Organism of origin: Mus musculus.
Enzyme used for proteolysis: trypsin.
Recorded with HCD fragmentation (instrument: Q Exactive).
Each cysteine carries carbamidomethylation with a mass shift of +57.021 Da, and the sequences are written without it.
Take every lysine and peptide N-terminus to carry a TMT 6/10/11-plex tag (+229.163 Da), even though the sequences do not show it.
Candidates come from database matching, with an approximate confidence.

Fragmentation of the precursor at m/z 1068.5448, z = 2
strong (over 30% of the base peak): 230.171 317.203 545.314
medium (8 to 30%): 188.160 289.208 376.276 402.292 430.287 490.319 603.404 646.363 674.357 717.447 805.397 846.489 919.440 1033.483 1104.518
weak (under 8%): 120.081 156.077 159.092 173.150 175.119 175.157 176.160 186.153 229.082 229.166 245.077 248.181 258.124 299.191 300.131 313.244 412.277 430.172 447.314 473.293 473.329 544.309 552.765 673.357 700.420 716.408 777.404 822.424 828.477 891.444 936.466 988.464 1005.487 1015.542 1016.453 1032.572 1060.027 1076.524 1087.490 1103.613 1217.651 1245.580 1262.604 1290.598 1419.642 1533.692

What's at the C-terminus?
K, lysine.

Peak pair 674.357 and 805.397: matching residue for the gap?
Delta = 131.040; match: methionine (M) (residue mass 131.040).

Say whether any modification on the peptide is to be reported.
No.

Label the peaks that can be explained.
159.09 immonium W, 230.17 whole tag, 245.08 internal-DE, 258.12 internal-AW, 289.21 a1, 300.13 internal-NNA, 317.20 b1, 376.28 y1, 402.29 a2, 412.28 b2-H2O, 430.17 internal-WEN, 430.29 b2, 473.29 y2-NH3, 490.32 y2, 545.31 b3, 603.40 y3, 646.36 a4, 674.36 b4, 700.42 y4-NH3, 717.45 y4, 777.40 a5, 805.40 b5, 828.48 y5-H2O, 846.49 y5, 891.44 a6, 919.44 b6, 1005.49 a7, 1015.54 y6-NH3, 1016.45 b7-NH3, 1032.57 y6, 1033.48 b7, 1060.03 precursor-NH3 2+, 1076.52 a8, 1087.49 b8-NH3, 1103.61 y7, 1104.52 b8, 1217.65 y8, 1262.60 a9, 1290.60 b9, 1419.64 b10, 1533.69 b11

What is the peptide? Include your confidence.
SIDEMNNAWENLNK
Assignment confidence: near certain
Also possible: -

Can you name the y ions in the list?
y1, y2, y3, y4, y5, y6, y7 and y8.

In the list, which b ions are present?
b1, b2, b3, b4, b5, b6, b7, b8, b9, b10 and b11.